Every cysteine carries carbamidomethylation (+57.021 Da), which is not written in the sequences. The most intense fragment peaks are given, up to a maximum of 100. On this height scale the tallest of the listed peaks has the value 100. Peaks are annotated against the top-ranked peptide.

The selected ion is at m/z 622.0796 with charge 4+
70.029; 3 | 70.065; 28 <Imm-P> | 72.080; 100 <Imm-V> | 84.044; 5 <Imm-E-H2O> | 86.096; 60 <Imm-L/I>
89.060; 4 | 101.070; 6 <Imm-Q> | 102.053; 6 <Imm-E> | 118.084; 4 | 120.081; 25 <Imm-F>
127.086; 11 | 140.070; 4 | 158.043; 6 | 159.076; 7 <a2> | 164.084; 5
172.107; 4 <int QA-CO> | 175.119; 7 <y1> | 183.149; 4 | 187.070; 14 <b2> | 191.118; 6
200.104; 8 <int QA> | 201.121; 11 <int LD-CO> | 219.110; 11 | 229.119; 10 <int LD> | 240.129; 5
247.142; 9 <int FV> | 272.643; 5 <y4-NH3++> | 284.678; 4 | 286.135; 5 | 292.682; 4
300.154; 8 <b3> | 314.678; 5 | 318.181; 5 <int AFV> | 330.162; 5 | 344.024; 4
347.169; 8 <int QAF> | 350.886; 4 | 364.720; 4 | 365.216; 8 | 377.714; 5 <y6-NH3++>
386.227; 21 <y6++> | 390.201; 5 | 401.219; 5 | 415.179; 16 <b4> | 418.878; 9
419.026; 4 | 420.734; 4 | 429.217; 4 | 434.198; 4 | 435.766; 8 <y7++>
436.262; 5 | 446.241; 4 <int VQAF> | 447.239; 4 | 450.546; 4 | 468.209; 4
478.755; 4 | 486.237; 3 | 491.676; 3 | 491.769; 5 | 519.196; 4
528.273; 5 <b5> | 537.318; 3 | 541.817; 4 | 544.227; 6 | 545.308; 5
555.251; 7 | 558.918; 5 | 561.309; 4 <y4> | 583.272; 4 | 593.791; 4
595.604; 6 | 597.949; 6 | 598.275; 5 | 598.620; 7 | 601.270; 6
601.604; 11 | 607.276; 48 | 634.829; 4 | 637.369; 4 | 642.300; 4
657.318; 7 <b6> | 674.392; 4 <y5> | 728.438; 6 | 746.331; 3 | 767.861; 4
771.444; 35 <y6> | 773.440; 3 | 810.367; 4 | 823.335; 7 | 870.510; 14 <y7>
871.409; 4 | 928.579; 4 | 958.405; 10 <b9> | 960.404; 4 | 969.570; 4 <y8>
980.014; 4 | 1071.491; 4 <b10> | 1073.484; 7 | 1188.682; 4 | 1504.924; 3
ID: DALDIEEGDLVQAFVVPIK[Carbamyl]QSR
Posterior probability: 0.90
Alternative assignments: n/a
Calculated monoisotopic mass: 2484.2860 Da
Explained intensity: 56%
Bonds covered: 13 of 21
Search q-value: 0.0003
Protein: Poly(3-hydroxyalkanoate) granule-associated 12 kDa protein (gap12, I3R9Z1)
Residues: 84-105
Protein's organism: Haloferax mediterranei
Observed mass: 2484.289 Da
Residues the ladder does not order: D1-A2, E7-D9, V11-F14, K19-S21

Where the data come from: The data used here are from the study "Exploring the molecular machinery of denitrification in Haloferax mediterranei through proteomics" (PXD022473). The sample was taken from Haloferax mediterranei ATCC 33500. Experimental condition: strain: R-4 (ATCC 33500); material: membrane fraction (detergent micelles); genotype: wild type; treatment: anaerobic with 50 mM nitrate (denitrifying); time: 6 days anaerobic incubation; medium: 20% salt water with 0.5% yeast extract; extract: Triton X-100 solubilised membrane proteins; method: reversed-phase peptide LC, positive ESI QTOF, Auto MS/MS. Protease for the digest: trypsin. Fragmentation: CID.